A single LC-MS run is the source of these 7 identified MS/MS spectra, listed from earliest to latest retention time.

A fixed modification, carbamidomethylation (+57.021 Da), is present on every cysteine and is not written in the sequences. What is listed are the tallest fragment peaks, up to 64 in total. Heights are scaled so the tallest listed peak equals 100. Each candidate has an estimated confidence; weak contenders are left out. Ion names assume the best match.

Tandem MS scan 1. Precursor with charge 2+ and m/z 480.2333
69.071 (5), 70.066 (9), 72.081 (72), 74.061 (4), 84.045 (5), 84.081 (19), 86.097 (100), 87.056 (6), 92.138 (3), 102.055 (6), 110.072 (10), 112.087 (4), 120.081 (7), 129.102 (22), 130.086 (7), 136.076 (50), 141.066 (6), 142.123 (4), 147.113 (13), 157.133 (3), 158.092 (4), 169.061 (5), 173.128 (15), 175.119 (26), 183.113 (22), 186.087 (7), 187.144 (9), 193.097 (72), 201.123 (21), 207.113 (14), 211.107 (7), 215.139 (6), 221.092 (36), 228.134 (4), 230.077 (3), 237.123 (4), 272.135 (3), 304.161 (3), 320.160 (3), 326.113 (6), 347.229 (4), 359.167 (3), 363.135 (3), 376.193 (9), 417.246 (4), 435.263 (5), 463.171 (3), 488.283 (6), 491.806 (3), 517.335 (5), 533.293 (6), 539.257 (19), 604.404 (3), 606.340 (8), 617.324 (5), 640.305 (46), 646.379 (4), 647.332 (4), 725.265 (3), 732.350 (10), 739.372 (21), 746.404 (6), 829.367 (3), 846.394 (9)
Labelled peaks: y1 = 175.119, y3 = 376.193, y4 = 539.257, y5 = 640.305, y6 = 739.372, b2 = 221.092, b3 = 320.160, y1-NH3 = 158.092, y2-NH3 = 272.135, y3-NH3 = 359.167, a2 = 193.097, internal-VT-CO = 173.128, internal-VT-H2O = 183.113, internal-VT = 201.123, immonium V = 72.081, immonium T = 74.061, immonium N = 87.056, immonium R-NH3 = 112.087, immonium Y = 136.076
Suggested sequence: GYVTYSNR (confident)
Neutral mass: 958.452 Da

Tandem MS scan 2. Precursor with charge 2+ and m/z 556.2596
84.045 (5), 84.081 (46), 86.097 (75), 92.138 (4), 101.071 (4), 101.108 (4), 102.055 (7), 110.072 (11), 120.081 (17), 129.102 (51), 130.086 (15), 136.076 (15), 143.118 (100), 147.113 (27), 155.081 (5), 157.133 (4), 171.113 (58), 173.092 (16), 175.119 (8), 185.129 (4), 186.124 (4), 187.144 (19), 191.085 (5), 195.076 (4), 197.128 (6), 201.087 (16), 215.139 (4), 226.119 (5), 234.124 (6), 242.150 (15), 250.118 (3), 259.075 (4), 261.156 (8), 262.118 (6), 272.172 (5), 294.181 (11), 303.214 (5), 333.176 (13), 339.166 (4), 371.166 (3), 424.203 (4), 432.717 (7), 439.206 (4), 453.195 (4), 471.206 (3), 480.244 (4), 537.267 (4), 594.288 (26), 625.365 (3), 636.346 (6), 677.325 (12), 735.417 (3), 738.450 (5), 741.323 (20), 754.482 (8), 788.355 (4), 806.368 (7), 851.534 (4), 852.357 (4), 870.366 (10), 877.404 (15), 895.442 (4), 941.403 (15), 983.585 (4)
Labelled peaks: y1 = 147.113, y3 = 333.176, y4 = 480.244, y5 = 537.267, y6 = 594.288, y7 = 741.323, y7^2 = 371.166, y8 = 870.366, y9 = 941.403, y9^2 = 471.206, b2 = 171.113, b3 = 242.150, y1-H2O = 129.102, y1-NH3 = 130.086, y7-CH4SO = 677.325, y7-CH4SO^2 = 339.166, y8-CH4SO = 806.368, y8-H2O = 852.357, y9-CH4SO = 877.404, y9-CH4SO^2 = 439.206, a2 = 143.118, internal-LA-CO = 157.133, internal-AE-CO = 173.092, internal-LA = 185.129, internal-AE = 201.087, internal-GGF = 262.118, immonium E-H2O = 84.045, immonium K-NH3 = 84.081, immonium L/I = 86.097, immonium K = 101.108, immonium E = 102.055, immonium F = 120.081
Suggested sequence: GLAEM[Oxidation]GGFGEK (confident)
Neutral mass: 1110.505 Da

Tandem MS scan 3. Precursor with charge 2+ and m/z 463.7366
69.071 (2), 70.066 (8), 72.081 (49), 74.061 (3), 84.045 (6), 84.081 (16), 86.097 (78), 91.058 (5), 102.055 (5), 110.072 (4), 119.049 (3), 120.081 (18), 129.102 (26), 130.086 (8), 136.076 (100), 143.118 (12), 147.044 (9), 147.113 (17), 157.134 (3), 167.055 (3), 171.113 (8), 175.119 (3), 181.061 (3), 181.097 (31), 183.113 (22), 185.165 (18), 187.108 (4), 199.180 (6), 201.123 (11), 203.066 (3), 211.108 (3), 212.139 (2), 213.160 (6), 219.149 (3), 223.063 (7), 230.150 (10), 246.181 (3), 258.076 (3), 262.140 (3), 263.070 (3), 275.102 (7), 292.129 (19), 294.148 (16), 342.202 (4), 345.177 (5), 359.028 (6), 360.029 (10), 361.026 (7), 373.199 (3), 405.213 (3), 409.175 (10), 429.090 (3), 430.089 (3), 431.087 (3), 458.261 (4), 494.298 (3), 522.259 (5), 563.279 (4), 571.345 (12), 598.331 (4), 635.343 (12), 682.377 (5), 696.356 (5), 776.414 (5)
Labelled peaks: y1 = 147.113, y2 = 294.148, y3 = 409.175, y4 = 522.259, y5 = 635.343, b2 = 292.129, b3 = 405.213, y1-H2O = 129.102, y1-NH3 = 130.086, y2-CH4SO = 230.150, y3-CH4SO = 345.177, y4-CH4SO = 458.261, y5-CH4SO = 571.345, y6-H2O^2 = 373.199, b2-NH3 = 275.102, internal-DM[Oxidation] = 263.070, internal-LLD = 342.202, immonium Q-NH3 = 84.045, immonium K-NH3 = 84.081, immonium L/I = 86.097, immonium Y = 136.076
Suggested sequence: YQLLDM[Oxidation]K (confident)
Neutral mass: 925.459 Da

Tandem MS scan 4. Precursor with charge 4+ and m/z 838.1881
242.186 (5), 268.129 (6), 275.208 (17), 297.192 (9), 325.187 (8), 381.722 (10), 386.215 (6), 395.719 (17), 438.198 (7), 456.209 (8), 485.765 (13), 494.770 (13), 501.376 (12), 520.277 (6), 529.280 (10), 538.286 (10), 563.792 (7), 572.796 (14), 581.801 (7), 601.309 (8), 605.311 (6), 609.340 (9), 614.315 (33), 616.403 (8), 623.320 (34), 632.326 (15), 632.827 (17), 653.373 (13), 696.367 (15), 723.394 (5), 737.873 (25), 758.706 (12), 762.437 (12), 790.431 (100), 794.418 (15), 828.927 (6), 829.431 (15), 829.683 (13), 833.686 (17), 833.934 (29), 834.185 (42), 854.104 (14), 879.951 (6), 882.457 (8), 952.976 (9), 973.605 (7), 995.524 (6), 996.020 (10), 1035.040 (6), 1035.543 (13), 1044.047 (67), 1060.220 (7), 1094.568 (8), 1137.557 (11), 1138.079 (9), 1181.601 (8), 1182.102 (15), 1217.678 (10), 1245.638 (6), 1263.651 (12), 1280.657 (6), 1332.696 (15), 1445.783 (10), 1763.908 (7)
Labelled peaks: y2 = 275.208, y4 = 501.376, y5 = 616.403, y8 = 973.605, y10 = 1217.678, y10^2 = 609.340, y11 = 1332.696, y12 = 1445.783, y12^2 = 723.394, y18^2 = 995.524, y19^2 = 1044.047, y19^3 = 696.367, y20^2 = 1094.568, y21^2 = 1138.079, y22^2 = 1181.601, y24^2 = 1280.657, y24^3 = 854.104, b7 = 653.373, b8 = 790.431, b8^2 = 395.719, b10^2 = 494.770, b11^2 = 538.286, b12^2 = 581.801, b13 = 1263.651, b13^2 = 632.326, b16^2 = 737.873, b17^2 = 794.418, b20^2 = 952.976, y19-H2O^2 = 1035.040, y19-NH3^2 = 1035.543, b10-H2O^2 = 485.765, b11-H2O^2 = 529.280, b12-H2O^2 = 572.796, b13-H2O = 1245.638, b13-H2O^2 = 623.320, b18-H2O^2 = 828.927, a8 = 762.437, p-H2O^4 = 833.686, p-NH3^4 = 833.934, internal-LK = 242.186, internal-PGGI = 325.187, b13^2 13C = 632.827, p-NH3^4 13C = 834.185, y18^2 13C = 996.020, y22^2 13C = 1182.102
Suggested sequence: ATGGRPIHPTSSTPGGISTELDDETQKDLLKK (confident)
Neutral mass: 3348.723 Da

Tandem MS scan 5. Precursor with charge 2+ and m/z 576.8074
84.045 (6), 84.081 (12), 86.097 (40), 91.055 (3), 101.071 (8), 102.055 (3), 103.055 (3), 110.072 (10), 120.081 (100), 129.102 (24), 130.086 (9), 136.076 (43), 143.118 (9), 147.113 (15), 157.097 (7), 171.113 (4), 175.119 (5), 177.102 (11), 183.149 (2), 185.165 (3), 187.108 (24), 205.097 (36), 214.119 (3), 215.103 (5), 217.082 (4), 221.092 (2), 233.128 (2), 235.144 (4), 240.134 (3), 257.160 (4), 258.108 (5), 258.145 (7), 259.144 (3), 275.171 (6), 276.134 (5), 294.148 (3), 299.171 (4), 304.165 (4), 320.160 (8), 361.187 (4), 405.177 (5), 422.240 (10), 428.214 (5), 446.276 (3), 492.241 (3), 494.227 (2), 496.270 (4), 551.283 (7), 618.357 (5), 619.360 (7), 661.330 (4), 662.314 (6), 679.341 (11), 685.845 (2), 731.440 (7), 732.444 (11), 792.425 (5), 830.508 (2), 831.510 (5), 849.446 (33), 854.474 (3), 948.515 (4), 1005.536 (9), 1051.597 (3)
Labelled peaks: y1 = 147.113, y2 = 275.171, y3 = 422.240, y4 = 551.283, y5 = 679.341, y6 = 792.425, y7 = 849.446, y8 = 948.515, y9 = 1005.536, b2 = 205.097, b3 = 304.165, b4 = 361.187, y1-H2O = 129.102, y1-NH3 = 130.086, y2-H2O = 257.160, y2-NH3 = 258.145, y5-H2O = 661.330, y5-NH3 = 662.314, a2 = 177.102, internal-GI-CO = 143.118, internal-GI = 171.113, internal-GVG = 214.119, internal-QE = 258.108, internal-FQ = 276.134, internal-GIQ = 299.171, internal-QEF = 405.177, internal-GIQE = 428.214, immonium E-H2O = 84.045, immonium K-NH3 = 84.081, immonium L/I = 86.097, immonium Q = 101.071, immonium E = 102.055, immonium F = 120.081
Suggested sequence: FGVGIQEFQK (confident)
Neutral mass: 1151.600 Da
Probable second peptide in the scan: VGYVLTLQTR (2+), giving b2 = 157.097, y1 = 175.119, b3 = 320.160, y5 = 618.357, y6 = 731.440, y7 = 830.508

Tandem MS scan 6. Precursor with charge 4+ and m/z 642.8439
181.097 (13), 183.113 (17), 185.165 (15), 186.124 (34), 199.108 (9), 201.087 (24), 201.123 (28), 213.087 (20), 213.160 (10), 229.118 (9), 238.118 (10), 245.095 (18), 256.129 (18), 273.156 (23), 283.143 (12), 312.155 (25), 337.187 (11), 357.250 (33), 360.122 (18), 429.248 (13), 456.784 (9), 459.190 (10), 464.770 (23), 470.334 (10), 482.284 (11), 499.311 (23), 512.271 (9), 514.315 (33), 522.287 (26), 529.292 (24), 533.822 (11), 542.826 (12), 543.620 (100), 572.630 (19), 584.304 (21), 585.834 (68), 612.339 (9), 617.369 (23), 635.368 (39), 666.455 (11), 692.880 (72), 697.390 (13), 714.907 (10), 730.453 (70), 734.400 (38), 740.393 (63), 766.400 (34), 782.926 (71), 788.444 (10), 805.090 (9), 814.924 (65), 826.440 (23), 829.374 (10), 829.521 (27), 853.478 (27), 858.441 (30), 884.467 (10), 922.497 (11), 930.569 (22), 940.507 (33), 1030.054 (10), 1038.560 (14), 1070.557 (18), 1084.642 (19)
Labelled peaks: y4 = 499.311, y9^2 = 464.770, y10^2 = 529.292, y11^2 = 585.834, y12^2 = 635.368, y13^2 = 692.880, y14^2 = 766.400, y15^2 = 814.924, y15^3 = 543.620, y16^2 = 858.441, y16^3 = 572.630, y20^2 = 1070.557, b5 = 429.248, b8 = 740.393, b9 = 853.478, b10 = 940.507, y4-NH3 = 482.284, y14-CH4SO^2 = 734.400, y15-CH4SO^2 = 782.926, y16-CH4SO^2 = 826.440, y20-CH4SO^2 = 1038.560, b4-H2O = 283.143, b10-H2O = 922.497, internal-LS-H2O = 183.113, internal-VL-CO = 185.165, internal-GK = 186.124, internal-EA = 201.087, internal-LS = 201.123, internal-PD = 213.087, internal-VL = 213.160, internal-PM[Oxidation] = 245.095, internal-SGK = 273.156, internal-PDV = 312.155, internal-PM[Oxidation]D = 360.122, internal-PM[Oxidation]DV = 459.190, internal-PDVLS = 512.271
Suggested sequence: GVSGKPDVLSPM[Oxidation]DVLEAATSVPARR (probable)
Neutral mass: 2567.346 Da

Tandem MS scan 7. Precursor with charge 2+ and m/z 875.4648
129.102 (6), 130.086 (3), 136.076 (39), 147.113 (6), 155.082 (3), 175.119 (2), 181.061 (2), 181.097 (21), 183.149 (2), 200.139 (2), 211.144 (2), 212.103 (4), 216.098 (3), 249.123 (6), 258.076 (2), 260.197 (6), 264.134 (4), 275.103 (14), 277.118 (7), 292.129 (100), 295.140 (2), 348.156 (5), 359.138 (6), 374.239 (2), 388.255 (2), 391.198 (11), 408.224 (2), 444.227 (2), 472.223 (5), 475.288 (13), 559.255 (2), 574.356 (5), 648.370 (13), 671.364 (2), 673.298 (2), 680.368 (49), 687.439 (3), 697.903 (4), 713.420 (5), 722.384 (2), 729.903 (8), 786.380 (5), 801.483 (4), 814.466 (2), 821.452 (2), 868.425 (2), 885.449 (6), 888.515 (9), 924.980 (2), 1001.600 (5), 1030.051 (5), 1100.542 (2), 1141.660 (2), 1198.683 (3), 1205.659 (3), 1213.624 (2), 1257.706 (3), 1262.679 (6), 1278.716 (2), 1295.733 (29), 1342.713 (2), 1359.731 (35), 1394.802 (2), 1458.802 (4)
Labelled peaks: y1 = 147.113, y2 = 260.197, y3 = 388.255, y4 = 475.288, y5 = 574.356, y6 = 687.439, y7 = 801.483, y8 = 888.515, y9 = 1001.600, y11 = 1205.659, y12 = 1262.679, y13 = 1359.731, y13^2 = 680.368, y14 = 1458.802, y14^2 = 729.903, b2 = 292.129, b3 = 391.198, y1-H2O = 129.102, y1-NH3 = 130.086, y11-CH4SO = 1141.660, y12-CH4SO = 1198.683, y13-CH4SO = 1295.733, y13-NH3 = 1342.713, y13-CH4SO^2 = 648.370, y13-H2O^2 = 671.364, y14-CH4SO = 1394.802, y14-CH4SO^2 = 697.903, b2-NH3 = 275.103, b9-CH4SO = 885.449, a2 = 264.134, internal-PG = 155.082, internal-PGG = 212.103, internal-SQ = 216.098, internal-PGGM[Oxidation] = 359.138, internal-PGGM[Oxidation]L = 472.223, internal-PGGM[Oxidation]LS = 559.255, immonium Y = 136.076
Suggested sequence: YQVPGGM[Oxidation]LSNLVSQLK (confident)
Neutral mass: 1748.915 Da

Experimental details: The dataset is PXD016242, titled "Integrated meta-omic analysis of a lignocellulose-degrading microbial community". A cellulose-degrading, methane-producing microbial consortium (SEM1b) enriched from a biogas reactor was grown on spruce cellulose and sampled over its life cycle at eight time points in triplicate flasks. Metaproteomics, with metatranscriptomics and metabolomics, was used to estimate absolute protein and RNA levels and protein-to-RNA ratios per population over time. Sample conditions: organism: SEM1b microbial consortium (Ruminiclostridium thermocellum, Coprothermobacter proteolyticus, Methanothermobacter thermautotrophicus and others); material: cells from culture; medium: spruce cellulose medium; time: 23 h. Protease for the digest: trypsin. Fragment spectra were generated by HCD and measured on Q Exactive.